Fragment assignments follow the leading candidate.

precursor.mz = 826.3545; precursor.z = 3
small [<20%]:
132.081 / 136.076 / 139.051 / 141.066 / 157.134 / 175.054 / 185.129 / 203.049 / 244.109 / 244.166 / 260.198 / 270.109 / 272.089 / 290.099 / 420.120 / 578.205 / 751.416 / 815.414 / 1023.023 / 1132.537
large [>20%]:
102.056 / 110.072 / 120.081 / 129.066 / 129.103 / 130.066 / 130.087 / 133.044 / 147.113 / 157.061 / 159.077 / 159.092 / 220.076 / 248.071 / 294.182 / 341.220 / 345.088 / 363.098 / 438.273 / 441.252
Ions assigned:
y1 +K 147.113
y2 +F 294.182
y3 +F 441.252
y7 815.414
b2 +C[Carbamidomethyl]S 248.071
b3 +D 363.098
b4 +G 420.120
y1-H2O 129.103
y1-NH3 130.087
y7-CH4SO 751.416
b3-H2O 345.088
a1 133.044
a2 220.076
int GA 129.066
int GW 244.109
int SSD-H2O 272.089
int SSD 290.099
imm(E) 102.056
imm(H) 110.072
imm(F) 120.081
imm(W) 159.092
Hits:
#1 C[Carbamidomethyl]SDGWSSDATTLDEHGAM[Oxidation]VFFK (confidence 0.90)
PTMs: carbamidomethylation on C1 and oxidation on M18
Monoisotopic mass: 2476.0311 Da
Explained intensity: 65%
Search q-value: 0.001
Organism: Equus caballus
Order taken from the database: C1-S2, W5-H15, G16-V19

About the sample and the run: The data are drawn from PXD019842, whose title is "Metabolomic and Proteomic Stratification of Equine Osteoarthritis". The sample material stems from Equus caballus. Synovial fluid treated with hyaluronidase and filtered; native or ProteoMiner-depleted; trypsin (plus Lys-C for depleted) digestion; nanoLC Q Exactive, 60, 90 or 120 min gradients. Recorded for this sample: material: synovial fluid; extract: native (no depletion). Protein cleavage by trypsin. The instrument in this experiment was Q Exactive.